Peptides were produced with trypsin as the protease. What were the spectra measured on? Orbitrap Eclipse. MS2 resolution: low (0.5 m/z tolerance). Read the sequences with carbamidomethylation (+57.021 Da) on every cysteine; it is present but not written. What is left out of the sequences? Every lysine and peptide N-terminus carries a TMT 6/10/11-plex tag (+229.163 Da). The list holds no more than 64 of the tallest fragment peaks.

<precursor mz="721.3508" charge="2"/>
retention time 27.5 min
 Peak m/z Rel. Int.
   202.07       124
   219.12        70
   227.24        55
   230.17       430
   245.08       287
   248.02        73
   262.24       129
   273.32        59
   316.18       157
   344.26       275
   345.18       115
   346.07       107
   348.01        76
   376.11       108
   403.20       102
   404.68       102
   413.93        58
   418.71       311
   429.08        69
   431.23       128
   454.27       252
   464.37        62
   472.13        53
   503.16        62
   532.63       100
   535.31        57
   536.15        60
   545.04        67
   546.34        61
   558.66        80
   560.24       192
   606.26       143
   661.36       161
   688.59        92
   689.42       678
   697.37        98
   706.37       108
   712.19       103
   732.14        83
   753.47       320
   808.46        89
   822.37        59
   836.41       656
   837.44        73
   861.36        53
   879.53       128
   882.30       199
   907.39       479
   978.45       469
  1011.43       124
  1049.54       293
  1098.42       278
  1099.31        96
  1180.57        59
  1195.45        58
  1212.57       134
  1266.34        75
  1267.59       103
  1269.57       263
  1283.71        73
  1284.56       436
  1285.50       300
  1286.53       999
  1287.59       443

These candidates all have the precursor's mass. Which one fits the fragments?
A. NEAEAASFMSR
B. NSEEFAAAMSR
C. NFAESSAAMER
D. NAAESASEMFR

B fits best. Matches among the b and y ions: 6 for A, 18 for B, 4 for C and 4 for D.

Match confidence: 99%
Ions assigned: 262.24 -> y2; 464.37 -> y4; 535.31 -> y5; 606.26 -> y6; 753.47 -> y7; 882.30 -> y8; 1011.43 -> y9; 1098.42 -> y10; 344.26 -> b1; 431.23 -> b2; 560.24 -> b3; 689.42 -> b4; 836.41 -> b5; 907.39 -> b6; 978.45 -> b7; 1049.54 -> b8; 1180.57 -> b9; 1267.59 -> b10; 245.08 -> y2-NH3; 376.11 -> y3-NH3; 316.18 -> a1; 403.20 -> a2; 661.36 -> a4; 712.19 -> prec-H2O^2+; 837.44 -> b5 isotope; 1099.31 -> y10 isotope